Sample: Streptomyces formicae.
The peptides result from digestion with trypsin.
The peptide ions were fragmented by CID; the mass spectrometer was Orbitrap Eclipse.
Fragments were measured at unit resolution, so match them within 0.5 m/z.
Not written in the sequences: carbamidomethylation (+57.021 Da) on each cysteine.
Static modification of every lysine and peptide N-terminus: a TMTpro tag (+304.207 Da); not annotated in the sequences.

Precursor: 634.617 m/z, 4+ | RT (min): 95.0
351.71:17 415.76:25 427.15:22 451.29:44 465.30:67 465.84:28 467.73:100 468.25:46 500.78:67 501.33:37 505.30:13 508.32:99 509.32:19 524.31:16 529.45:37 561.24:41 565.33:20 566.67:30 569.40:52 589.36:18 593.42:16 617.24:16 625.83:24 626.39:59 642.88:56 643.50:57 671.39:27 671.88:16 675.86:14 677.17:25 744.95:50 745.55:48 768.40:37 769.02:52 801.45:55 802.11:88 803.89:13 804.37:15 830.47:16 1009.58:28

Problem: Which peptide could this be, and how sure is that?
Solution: GNILQVAGQVGFLPAEEGK
Confidence: confident

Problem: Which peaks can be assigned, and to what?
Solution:
451.29	y(1)
508.32	y(2)
509.32	y(2) iso1
524.31	y(7)^2
561.24	a(3)
589.36	b(3)
593.42	b(9)^2
626.39	y(9)^2
642.88	b(10)^2
671.39	b(11)^2
675.86	y(10)^2
744.95	b(12)^2
768.40	y(12)^2
801.45	b(13)^2
804.37	y(13)^2
830.47	b(5)

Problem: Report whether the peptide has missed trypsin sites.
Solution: No missed cleavages.

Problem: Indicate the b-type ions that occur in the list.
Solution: b3, b5, b9, b10, b11, b12 and b13.

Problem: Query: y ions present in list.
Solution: y1, y2, y7, y9, y10, y12 and y13.

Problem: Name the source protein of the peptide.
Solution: Bona fide RidA/YjgF/TdcF/RutC subgroup (KY5_5130, A0A291QF16), residues 26 to 44.